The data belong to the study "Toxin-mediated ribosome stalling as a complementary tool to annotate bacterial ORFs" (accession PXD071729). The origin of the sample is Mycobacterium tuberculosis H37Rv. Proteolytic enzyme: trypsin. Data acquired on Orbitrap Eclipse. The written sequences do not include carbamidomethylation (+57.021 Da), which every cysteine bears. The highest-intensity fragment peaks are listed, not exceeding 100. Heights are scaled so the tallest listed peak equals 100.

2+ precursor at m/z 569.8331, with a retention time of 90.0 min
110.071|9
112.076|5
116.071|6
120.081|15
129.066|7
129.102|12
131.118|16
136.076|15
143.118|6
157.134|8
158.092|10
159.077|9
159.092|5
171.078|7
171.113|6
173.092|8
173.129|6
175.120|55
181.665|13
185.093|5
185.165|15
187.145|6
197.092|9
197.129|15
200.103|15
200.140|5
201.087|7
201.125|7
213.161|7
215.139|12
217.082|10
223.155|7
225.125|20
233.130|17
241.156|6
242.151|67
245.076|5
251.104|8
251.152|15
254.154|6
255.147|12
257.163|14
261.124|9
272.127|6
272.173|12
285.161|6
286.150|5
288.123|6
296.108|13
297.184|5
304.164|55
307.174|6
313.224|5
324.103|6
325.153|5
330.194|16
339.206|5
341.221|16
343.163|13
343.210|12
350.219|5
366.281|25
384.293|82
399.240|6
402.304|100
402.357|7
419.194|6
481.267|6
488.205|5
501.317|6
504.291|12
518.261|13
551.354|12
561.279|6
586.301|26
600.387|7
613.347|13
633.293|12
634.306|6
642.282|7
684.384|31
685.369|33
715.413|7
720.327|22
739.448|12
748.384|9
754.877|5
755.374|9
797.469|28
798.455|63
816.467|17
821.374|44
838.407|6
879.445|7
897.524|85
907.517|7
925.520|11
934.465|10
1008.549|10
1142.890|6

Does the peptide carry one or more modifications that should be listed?
Modifications to report: none.

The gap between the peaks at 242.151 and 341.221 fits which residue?
They sit 99.070 apart, and that matches valine (V) (residue mass 99.068).

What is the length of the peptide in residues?
The peptide has 10 residues.

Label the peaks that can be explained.
175.120 (y1), 272.173 (y2), 343.210 (y3), 586.301 (y5), 685.369 (y6), 798.455 (y7), 897.524 (y8), 242.151 (b2), 341.221 (b3), 158.092 (y1-NH3), 255.147 (y2-NH3), 1008.549 (y9-NH3), 504.291 (y9-H2O 2+), 225.125 (b2-NH3), 313.224 (a3), 325.153 (int VNE-H2O), 343.163 (int VNE)

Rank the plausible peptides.
LQVLVNEAPR
Estimated probability: 99%
Next best: nothing close
Another precursor seems to contribute: TDAEAATLITSDVDER [z=3] - 217.082 (b2), 288.123 (b3), 304.164 (y2), 419.194 (y3), 488.205 (b5), 518.261 (y4), 633.293 (y5), 720.327 (y6), 821.374 (y7)